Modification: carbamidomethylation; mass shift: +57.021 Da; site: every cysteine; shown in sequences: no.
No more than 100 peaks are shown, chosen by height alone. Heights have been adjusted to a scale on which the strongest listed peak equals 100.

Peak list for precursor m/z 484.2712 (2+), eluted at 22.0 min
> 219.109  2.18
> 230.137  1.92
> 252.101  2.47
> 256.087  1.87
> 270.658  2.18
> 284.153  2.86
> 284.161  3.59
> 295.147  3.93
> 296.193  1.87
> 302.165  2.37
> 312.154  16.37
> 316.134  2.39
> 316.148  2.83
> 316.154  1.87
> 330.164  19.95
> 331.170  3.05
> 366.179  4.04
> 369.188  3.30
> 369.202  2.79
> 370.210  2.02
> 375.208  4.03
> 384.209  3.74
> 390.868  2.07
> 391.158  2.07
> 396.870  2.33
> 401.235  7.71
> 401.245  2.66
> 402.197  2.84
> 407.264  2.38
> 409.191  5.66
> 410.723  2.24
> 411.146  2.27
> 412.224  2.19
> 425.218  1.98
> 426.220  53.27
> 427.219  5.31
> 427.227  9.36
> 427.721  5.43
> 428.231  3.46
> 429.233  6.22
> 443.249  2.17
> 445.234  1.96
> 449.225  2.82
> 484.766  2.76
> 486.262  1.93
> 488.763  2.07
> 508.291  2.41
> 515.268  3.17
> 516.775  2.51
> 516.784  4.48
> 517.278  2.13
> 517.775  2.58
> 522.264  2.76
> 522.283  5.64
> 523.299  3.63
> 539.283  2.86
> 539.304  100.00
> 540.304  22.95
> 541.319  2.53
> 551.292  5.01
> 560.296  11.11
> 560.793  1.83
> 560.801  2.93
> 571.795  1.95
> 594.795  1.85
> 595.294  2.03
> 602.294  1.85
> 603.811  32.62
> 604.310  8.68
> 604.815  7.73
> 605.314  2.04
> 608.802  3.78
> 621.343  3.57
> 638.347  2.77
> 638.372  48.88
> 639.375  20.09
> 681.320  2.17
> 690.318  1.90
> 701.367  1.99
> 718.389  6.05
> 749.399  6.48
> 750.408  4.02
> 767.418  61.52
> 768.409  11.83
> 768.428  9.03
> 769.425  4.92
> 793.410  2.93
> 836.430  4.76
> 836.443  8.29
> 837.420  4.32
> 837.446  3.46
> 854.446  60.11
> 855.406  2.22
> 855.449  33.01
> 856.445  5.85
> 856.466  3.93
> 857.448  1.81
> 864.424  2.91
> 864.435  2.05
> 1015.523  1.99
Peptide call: LSEVLGGHR
Probability: 99%
Chemical formula: C41H70N14O13; Precursor error: +3.3 ppm; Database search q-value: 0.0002; Protein match: Crotonobetainyl-CoA reductase (NEF87_003131, A0ABY6HW85); Position in protein: 406-414; Protein's organism: Candidatus Lokiarchaeum; Observed mass: 966.528 Da; Stretches of unproven order: G7-H8
Ion assignments: 369.202: y3 +GHR, 426.220: y4 +G, 539.304: y5 +L, 638.372: y6 +V, 767.418: y7 +E, 384.209: y7 2+, 854.446: y8 +S, 427.721: y8 2+, 330.164: b3 +LSE, 429.233: b4 +V, 793.410: b8, 295.147: y2-NH3, 409.191: y4-NH3, 522.283: y5-NH3, 621.343: y6-NH3, 749.399: y7-H2O, 375.208: y7-H2O 2+, 836.443: y8-H2O, 837.420: y8-NH3, 312.154: b3-H2O, 638.347: b7-H2O, 302.165: a3, 401.235: a4, 316.148: internal-SEV, 331.170: b3 M+1, 427.219: y4 M+1, 427.227: y4 M+1, 428.231: y4 M+2, 540.304: y5 M+1, 639.375: y6 M+1, 750.408: y7-H2O M+1, 768.428: y7 M+1, 769.425: y7 M+2, 837.446: y8-H2O M+1, 855.449: y8 M+1, 856.445: y8 M+2, 857.448: y8 M+3

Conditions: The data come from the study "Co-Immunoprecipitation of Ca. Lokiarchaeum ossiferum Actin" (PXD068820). Sample species: Candidatus Lokiarchaeum ossiferum. Sample conditions: material: formaldehyde-crosslinked cell lysate; treatment: IgG beads (control); extract: immunoprecipitation, on-bead digest. Protease: trypsin. Acquisition instrument: timsTOF HT.